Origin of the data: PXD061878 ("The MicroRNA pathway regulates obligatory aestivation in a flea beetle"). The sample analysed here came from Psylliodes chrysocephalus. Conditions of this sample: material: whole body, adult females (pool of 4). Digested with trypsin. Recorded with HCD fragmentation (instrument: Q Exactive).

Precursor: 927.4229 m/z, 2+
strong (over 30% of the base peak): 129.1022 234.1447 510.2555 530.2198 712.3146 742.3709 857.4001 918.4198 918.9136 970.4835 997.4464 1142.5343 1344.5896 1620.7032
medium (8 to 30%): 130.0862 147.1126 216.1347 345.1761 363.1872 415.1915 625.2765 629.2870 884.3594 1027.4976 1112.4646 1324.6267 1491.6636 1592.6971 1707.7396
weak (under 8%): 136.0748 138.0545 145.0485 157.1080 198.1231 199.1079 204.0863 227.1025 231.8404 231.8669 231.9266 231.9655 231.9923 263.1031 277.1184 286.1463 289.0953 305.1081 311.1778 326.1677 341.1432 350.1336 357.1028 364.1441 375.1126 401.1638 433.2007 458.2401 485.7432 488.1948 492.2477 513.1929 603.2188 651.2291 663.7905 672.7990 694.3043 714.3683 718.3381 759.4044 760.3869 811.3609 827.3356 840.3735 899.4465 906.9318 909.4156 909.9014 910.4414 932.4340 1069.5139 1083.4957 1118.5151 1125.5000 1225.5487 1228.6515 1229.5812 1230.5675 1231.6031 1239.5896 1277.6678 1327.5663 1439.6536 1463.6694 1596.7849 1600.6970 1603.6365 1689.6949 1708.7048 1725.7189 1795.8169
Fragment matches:
147.11: y1
234.14: y2
363.19: y3
510.26: y4
625.28: y5
712.31: y6
827.34: y7
884.36: y8
997.45: y9
1112.46: y10
1225.55: y11
1324.63: y12
1439.65: y13
286.15: b2
415.19: b3
530.22: b4
629.29: b5
742.37: b6
857.40: b7
970.48: b8
485.74: b8(2+)
1027.50: b9
1142.53: b10
1344.59: b12
672.80: b12(2+)
1491.66: b13
1620.70: b14
1707.74: b15
129.10: y1-H2O
130.09: y1-NH3
216.13: y2-H2O
345.18: y3-H2O
492.25: y4-H2O
694.30: y6-H2O
513.19: b4-NH3
840.37: b7-NH3
1125.50: b10-NH3
1327.57: b12-NH3
663.79: b12-H2O(2+)
1463.67: a13
1592.70: a14
918.42: prec-H2O(2+)
918.91: prec-NH3(2+)
263.10: internal-DF
277.12: internal-FE
350.13: internal-SDF
375.11: internal-GDSD
401.16: internal-DLGD
Peptide: REEDVLDLGDSDFESK, probability 99%
PTMs: none; Precursor error: -0.8 ppm; Share of listed intensity explained: 86%; Bond coverage: 14 of 15; Taxon: Psylliodes chrysocephalus; Measured neutral mass: 1852.831 Da; Cleavage: one end was not made by the enzyme; Order not fixed by the main ion series: R1-E2